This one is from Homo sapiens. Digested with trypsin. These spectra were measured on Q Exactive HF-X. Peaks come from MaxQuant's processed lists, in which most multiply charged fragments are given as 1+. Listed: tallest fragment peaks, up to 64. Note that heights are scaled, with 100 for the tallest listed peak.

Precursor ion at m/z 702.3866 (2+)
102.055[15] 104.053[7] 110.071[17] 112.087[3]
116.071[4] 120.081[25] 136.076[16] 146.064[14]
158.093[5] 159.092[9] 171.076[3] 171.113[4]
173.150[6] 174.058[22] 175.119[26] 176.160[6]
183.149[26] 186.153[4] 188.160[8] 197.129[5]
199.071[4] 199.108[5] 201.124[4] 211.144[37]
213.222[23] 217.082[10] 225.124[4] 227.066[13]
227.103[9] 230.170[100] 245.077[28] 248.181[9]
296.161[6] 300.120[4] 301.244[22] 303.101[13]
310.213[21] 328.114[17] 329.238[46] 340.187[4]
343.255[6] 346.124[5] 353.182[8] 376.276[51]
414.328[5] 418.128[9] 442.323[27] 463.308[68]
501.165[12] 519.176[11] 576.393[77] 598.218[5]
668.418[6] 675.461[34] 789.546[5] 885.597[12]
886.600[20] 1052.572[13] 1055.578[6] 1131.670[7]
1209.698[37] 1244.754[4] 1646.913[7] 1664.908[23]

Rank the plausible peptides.
[Acetyl]-MEDTPLVISK[TMT6plex] 99%

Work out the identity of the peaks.
immonium E (102.055); immonium M (104.053); a1 (146.064); b1 (174.058); cleaved tag (230.170); b2 (303.101); int(PLV) (310.213); int(EDT-H2O) (328.114); int(EDT) (346.124); y1 (376.276); b3 (418.128); y2 (463.308); b4-H2O (501.165); b4 (519.176); y3 (576.393); b5-H2O (598.218); y4 (675.461); y6 (885.597)

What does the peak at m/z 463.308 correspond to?
m/z 463.308, ion y2, the last 2 residues (SK), charge 1+.

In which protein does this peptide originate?
Proteasome assembly chaperone 3 (PSMG3, Q9BT73), residues 1 to 10.

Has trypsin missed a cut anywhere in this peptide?
No missed cleavages.